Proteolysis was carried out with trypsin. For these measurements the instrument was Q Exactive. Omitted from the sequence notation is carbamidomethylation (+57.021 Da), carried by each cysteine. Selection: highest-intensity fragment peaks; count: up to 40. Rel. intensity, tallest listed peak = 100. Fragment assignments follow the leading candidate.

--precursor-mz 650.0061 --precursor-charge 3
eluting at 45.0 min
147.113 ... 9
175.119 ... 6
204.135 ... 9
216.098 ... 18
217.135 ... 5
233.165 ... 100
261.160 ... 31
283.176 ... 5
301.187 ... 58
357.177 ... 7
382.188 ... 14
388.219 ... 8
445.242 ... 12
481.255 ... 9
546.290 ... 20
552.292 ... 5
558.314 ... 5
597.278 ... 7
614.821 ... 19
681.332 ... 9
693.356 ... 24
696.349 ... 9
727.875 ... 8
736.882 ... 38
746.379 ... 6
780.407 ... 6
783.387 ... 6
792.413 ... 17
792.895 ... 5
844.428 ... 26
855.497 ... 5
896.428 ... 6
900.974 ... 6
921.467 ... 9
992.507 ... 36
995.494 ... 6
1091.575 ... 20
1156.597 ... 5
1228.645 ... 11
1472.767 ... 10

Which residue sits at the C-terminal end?
Lysine [K].

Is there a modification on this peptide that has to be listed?
Negative.

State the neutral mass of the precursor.
1946.996 Da, calculated as (m/z − 1.00728) × 3.

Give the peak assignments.
147.113 y1, 204.135 y2, 301.187 y3, 388.219 y4, 445.242 y5, 546.290 y6, 693.356 y7, 921.467 y9, 992.507 y10, 1091.575 y11, 1228.645 y12, 614.821 y12^2+, 1472.767 y14, 736.882 y14^2+, 844.428 y16^2+, 900.974 y17^2+, 261.160 b2, 283.176 y3-H2O, 727.875 y14-H2O^2+, 233.165 a2, 216.098 int(SQ), 382.188 int(PFH), 481.255 int(PFHV), 552.292 int(PFHVA), 681.332 int(PFHVAE)

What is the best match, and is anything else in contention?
{"FLSQPFHVAEVFTGSPGK": 0.99}

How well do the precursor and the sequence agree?
Compared with the calculated m/z (650.0036), the error amounts to +3.8 ppm.